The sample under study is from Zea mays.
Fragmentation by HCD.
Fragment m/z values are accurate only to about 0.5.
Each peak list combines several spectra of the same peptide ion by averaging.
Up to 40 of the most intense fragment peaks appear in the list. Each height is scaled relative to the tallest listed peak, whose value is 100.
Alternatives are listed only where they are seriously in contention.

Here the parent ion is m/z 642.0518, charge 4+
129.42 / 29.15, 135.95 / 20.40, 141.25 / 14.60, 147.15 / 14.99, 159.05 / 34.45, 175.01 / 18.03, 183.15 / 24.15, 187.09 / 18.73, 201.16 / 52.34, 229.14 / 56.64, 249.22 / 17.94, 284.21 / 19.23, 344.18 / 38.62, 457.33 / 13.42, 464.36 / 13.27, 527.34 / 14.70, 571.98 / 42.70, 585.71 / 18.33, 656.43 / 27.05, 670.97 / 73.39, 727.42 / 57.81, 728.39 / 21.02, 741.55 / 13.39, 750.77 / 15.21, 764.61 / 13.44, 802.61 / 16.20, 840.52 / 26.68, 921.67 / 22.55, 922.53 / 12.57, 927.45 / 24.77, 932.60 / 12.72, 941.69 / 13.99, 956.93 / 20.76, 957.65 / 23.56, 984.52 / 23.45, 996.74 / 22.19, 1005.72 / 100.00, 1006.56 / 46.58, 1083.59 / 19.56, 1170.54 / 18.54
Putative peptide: IDLDVPAGEDRDADGWLAEDQHK
How sure: firm
Could also be: none close
Modifications: none; Elemental formula: C109H165N31O41; Backbone bonds with an ion: 12 of 22
What each peak is: 1005.72 -> y18^2+; 670.97 -> y18^3+; 727.42 -> y6; 229.14 -> b2; 201.16 -> a2; 159.05 -> immonium W; 656.43 -> y5; 840.52 -> y7; 921.67 -> y16^2+; 996.74 -> y18-H2O^2+; 728.39 -> y6 iso1; 956.93 -> y17^2+; 1083.59 -> y9; 284.21 -> y2; 147.15 -> y1; 527.34 -> y4; 457.33 -> b4